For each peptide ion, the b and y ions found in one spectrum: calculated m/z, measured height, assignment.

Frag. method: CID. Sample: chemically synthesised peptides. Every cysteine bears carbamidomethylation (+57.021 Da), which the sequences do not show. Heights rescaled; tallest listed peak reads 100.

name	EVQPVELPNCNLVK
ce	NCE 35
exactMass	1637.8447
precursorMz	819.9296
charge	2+
mass/charge	rel_int (%)	Annotation
246.181	2	y2
357.177	11	b3
359.265	2	y3
422.721	1	y7^2
454.230	2	b4
473.308	6	y4
479.263	1	y8^2
553.298	4	b5
593.318	4	y10^2
633.339	7	y5
641.845	66	y11^2
682.341	14	b6
705.874	50	y12^2
747.382	9	y6
755.408	12	y13^2
795.425	33	b7
844.435	100	y7
892.477	3	b8
957.519	51	y8
1006.520	2	b9
1086.561	33	y9
1166.551	2	b10
1185.630	4	y10
1280.594	2	b11
1282.682	87	y11
1393.678	5	b12
1410.741	1	y12
1492.746	9	b13
1509.809	1	y13

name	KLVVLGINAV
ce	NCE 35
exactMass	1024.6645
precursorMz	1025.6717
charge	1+
mass/charge	rel_int (%)	Annotation
303.166	1	y3
341.255	4	b3
416.250	1	y4
440.323	7	b4
473.272	1	y5
553.407	36	b5
586.356	11	y6
610.429	16	b6
685.424	7	y7
723.513	100	b7
784.493	3	y8
837.556	37	b8
897.577	1	y9
908.593	99	b9

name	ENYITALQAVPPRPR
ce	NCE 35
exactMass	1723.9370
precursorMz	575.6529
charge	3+
mass/charge	rel_int (%)	Annotation
175.119	1	y1
214.640	1	y3^2
244.093	2	b2
263.166	1	y4^2
272.172	1	y2
311.693	60	y5^2
361.227	9	y6^2
396.746	5	y7^2
407.156	3	b3
428.273	1	y3
460.775	18	y8^2
517.317	19	y9^2
520.240	3	b4
525.326	2	y4
552.835	30	y10^2
603.359	100	y11^2
621.288	1	b5
622.378	2	y5
659.901	26	y12^2
692.325	1	b6
721.447	1	y6
727.394	2	b13^2
741.433	20	y13^2
775.920	2	b14^2
792.484	1	y7
798.454	3	y14^2
805.409	1	b7
920.542	1	y8
933.468	1	b8
1004.505	1	b9
1103.573	1	b10
1104.664	1	y10
1200.626	1	b11
1297.679	1	b12

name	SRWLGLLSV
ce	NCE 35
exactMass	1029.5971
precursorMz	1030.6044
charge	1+
mass/charge	rel_int (%)	Annotation
318.202	1	y3
430.220	15	b3
431.286	1	y4
488.308	6	y5
543.304	14	b4
600.325	21	b5
601.392	8	y6
713.409	34	b6
787.471	13	y7
826.493	72	b7
913.525	100	b8
943.572	9	y8

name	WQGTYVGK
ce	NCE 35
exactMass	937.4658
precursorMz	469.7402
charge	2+
mass/charge	rel_int (%)	Annotation
147.113	2	y1
204.134	10	y2
284.160	1	y5^2
303.203	4	y3
315.145	29	b2
372.167	2	b3
376.701	2	y7^2
466.266	1	y4
473.214	1	b4
567.314	4	y5
624.335	100	y6
636.278	1	b5
735.346	13	b6
752.394	7	y7
792.367	2	b7

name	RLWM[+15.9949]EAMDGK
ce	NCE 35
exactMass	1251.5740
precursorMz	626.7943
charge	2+
mass/charge	rel_int (%)	Annotation
204.134	29	y2
261.123	1	y5^2
270.192	4	b2
319.161	11	y3
325.644	1	y6^2
399.162	1	y7^2
402.197	3	b6^2
450.202	2	y4
456.272	9	b3
492.202	2	y8^2
521.239	8	y5
525.231	1	b8^2
548.744	1	y9^2
553.742	2	b9^2
603.307	11	b4
650.281	2	y6
732.350	7	b5
797.317	5	y7
803.387	5	b6
934.427	25	b7
983.396	5	y8
1049.454	100	b8
1096.480	4	y9
1106.476	16	b9